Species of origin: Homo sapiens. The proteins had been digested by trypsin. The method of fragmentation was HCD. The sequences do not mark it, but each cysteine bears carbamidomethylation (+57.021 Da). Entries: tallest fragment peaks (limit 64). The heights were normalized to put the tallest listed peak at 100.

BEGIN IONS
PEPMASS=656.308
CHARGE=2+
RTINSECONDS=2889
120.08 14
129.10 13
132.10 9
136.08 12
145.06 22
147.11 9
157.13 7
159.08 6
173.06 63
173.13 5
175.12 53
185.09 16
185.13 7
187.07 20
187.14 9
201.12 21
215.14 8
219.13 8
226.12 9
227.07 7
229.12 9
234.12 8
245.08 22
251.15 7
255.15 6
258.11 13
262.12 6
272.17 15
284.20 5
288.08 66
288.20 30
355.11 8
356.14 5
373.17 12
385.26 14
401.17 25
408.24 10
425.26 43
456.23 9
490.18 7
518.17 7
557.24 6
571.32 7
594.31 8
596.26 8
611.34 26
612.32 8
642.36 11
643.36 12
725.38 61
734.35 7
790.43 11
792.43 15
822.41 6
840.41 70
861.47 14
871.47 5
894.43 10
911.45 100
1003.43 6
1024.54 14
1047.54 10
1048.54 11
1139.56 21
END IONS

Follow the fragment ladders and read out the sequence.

The precursor appears at m/z 656.308 with charge 2+; its neutral mass is 1310.601 Da.

Starting from water plus a proton (19.018), the y series reads from the C-terminus:
y1 175.12: +156.10 = R
y2 288.20: +113.08 = L/I
y3 425.26: +137.06 = H
y4 611.34: +186.08 = W
y5 725.38: +114.04 = N
y6 840.41: +115.03 = D
y7 911.45: +71.04 = A
y8 1024.54: +113.09 = L/I
y9 1139.56: +115.02 = D
What is left from the last y ion to MH+: 172.05 = a gap, perhaps D + G

Start at 1.007 (a proton) and follow the b series from the N-terminus:
b ion 173.06: +172.05 = a gap, perhaps D + G
b ion 288.08: +115.02 = D
b ion 401.17: +113.09 = L/I

Result: [172.05]DLADNWHLR, incomplete where a mass is shown. Any L could be I.

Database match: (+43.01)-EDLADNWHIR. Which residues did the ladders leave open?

The gap of 172.05 is (+43.01)-E, calculated 172.048.
Whole peptide: calculated 1310.600 Da, measured 1310.601.

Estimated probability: 0.99
Identified fragments: 145.06 [a1] | 157.13 [internal LA-CO] | 159.08 [internal AD-CO] | 173.06 [b1] | 175.12 [y1] | 185.13 [internal LA] | 187.07 [internal AD] | 201.12 [internal DL-CO] | 229.12 [internal DL] | 251.15 [internal HI] | 288.08 [b2] | 288.20 [y2] | 373.17 [a3] | 401.17 [b3] | 408.24 [y3-NH3] | 425.26 [y3] | 456.23 [y7++] | 594.31 [y4-NH3] | 611.34 [y4] | 725.38 [y5] | 822.41 [y6-H2O] | 840.41 [y6] | 894.43 [y7-NH3] | 911.45 [y7] | 1024.54 [y8] | 1139.56 [y9]